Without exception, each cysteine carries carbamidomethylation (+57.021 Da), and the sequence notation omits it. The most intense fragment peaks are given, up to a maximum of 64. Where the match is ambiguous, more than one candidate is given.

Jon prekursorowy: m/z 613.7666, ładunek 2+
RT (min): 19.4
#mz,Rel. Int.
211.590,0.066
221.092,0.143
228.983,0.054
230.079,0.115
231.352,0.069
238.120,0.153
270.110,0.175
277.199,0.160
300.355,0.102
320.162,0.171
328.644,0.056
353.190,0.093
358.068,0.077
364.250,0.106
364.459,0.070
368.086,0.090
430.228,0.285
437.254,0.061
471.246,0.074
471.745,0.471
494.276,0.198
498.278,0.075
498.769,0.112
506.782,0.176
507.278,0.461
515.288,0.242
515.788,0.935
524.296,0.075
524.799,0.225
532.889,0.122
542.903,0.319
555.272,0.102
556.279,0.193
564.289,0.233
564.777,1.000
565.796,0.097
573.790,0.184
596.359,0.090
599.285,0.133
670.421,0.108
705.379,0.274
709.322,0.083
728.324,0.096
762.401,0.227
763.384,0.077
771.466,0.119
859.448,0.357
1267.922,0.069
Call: ADT[Phospho]PGPEDGGVK[Label:2H(4)]
Est. probability: 85%
Not ruled out: something else (prob. 15%)
Elemental formula: C47H72[2H]4N13O23P
Calculated monoisotopic mass: 1225.5166 Da
Precursor error: +1.7 ppm
Intensity explained: 36%
Backbone bonds with an ion: 4 of 11
Precursor neutral mass: 1225.519 Da
Annotation: 230.079 (int. DGG); 270.110 (b3-H3PO4); 353.190 (y7 2+); 364.250 (y4); 368.086 (b3); 430.228 (y9 2+); 471.745 (y10-H3PO4 2+); 564.777 (p-H3PO4 2+); 705.379 (y7); 762.401 (y8); 859.448 (y9)

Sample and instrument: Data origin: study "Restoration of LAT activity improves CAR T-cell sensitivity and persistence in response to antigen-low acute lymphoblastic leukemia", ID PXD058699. The sample material stems from Homo sapiens. Sample conditions: strain: Jurkat (CD22BBz CAR clone) co-incubated with NALM6; material: cells; time: 15 min co-incubation; extract: phosphopeptides (TiO2 and Fe-NTA enrichment); fraction: high pH fraction 6. The digest was prepared with trypsin. Which instrument and fragmentation? Q Exactive HF-X and HCD.